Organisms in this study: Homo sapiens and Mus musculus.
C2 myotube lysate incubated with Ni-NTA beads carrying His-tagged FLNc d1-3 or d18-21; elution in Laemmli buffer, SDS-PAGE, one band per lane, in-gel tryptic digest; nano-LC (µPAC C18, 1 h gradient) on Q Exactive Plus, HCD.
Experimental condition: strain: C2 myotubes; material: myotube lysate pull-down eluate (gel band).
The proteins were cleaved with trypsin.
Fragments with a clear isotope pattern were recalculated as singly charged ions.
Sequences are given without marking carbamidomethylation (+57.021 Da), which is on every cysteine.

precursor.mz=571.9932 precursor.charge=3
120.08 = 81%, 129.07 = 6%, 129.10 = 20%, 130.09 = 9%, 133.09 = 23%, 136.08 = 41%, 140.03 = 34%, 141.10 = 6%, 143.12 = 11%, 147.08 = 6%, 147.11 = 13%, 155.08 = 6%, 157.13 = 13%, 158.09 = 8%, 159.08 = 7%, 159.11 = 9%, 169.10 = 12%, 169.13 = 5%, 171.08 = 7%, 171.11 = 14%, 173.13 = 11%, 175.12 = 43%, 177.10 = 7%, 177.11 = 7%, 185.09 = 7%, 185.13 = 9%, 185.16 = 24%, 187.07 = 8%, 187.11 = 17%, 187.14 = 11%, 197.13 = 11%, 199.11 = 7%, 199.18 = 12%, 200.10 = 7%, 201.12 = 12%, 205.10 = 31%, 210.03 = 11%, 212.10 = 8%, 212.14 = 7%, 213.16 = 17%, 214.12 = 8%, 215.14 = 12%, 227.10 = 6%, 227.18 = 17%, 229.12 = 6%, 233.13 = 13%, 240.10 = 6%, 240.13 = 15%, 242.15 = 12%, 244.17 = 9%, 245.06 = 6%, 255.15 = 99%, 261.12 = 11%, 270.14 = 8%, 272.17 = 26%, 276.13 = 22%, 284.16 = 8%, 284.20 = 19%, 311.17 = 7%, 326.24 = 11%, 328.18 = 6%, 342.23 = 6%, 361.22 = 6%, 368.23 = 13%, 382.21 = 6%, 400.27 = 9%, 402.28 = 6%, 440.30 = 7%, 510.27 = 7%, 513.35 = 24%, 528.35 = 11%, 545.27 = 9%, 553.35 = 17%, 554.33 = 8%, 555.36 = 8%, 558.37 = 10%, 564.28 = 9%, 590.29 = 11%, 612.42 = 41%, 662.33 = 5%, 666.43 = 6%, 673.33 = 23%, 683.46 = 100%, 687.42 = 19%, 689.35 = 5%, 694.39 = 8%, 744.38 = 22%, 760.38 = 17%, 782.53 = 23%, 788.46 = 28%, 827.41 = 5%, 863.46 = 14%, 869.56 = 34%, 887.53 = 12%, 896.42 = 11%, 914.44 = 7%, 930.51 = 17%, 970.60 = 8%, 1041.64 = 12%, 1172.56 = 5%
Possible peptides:
  YPAAAAQATSVAVIRPK | 0.99
PTMs: none | Molecular formula: C77H128N22O22 | Matched intensity: 33% | Protein: Uncharacterized protein C4orf54 homolog (E0CYV9) | Location: 1000-1016 | Organism: Mus musculus | Order taken from the database: Y1-P2
Fragment annotation:
y1-H2O+: 129.10
y1-NH3+: 130.09
immonium Y: 136.08
y1+: 147.11
internal AAA: 214.12
a2+: 233.13
internal PAA: 240.13
y2+: 244.17
b2+: 261.12
internal AVI: 284.20
internal PAAA: 311.17
y6++: 342.23
internal PAAAA: 382.21
y3+: 400.27
internal AVIR: 440.30
internal PAAAAQ: 510.27
y4+: 513.35
b6+: 545.27
y5+: 612.42
y6-NH3+: 666.43
b7+: 673.33
y6+: 683.46
y7+: 782.53
b9-H2O+: 827.41
y8+: 869.56
b10-H2O+: 914.44
y9+: 970.60
y10+: 1041.64